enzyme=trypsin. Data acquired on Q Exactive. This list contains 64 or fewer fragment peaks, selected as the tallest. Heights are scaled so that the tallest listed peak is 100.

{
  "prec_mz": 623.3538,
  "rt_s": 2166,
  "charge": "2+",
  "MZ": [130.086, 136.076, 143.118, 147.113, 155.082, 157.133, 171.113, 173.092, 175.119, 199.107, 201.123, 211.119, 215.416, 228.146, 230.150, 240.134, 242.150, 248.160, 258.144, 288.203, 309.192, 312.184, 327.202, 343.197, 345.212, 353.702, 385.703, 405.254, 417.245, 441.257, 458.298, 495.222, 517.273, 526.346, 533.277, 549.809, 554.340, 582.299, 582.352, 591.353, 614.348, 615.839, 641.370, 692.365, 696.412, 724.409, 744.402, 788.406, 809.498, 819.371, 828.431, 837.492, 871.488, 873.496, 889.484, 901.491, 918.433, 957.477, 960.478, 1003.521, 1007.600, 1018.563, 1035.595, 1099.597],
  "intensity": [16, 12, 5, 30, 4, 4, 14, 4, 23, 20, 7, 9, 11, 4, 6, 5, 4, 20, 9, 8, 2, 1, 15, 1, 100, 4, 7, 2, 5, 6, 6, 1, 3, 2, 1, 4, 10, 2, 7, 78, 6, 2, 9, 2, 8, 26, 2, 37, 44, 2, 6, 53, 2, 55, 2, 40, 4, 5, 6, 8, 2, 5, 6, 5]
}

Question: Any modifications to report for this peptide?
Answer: Reportable modification: yes; oxidation on M8.

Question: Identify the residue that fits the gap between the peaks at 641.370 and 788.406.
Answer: The residue matching the gap of 147.036 is methionine (M) with oxidation, residue mass 147.035.

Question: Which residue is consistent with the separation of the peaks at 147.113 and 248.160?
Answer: A difference of 101.047 is observed; it matches threonine (T), residue mass 101.048.

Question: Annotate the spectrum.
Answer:
130.086 y1-NH3+
147.113 y1+
171.113 internal PT-CO
199.107 internal PT
201.123 internal LS
211.119 b2-NH3+
228.146 b2+
230.150 y2-H2O+
248.160 y2+
312.184 b7-H2O++
327.202 y3-H2O+
343.197 internal AALS
345.212 y3+
385.703 b8-H2O++
441.257 b5+
458.298 y4+
526.346 a6+
554.340 b6+
591.353 parent-CH4SO++
614.348 parent-H2O++
641.370 b7+
692.365 y6+
724.409 b8-CH4SO+
788.406 b8+
837.492 b9-CH4SO+
873.496 a9+
901.491 b9+
1018.563 y10+
1035.595 b11-CH4SO+
1099.597 b11+

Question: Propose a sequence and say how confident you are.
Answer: {"ARAAALSM[Oxidation]IPTK": 0.99}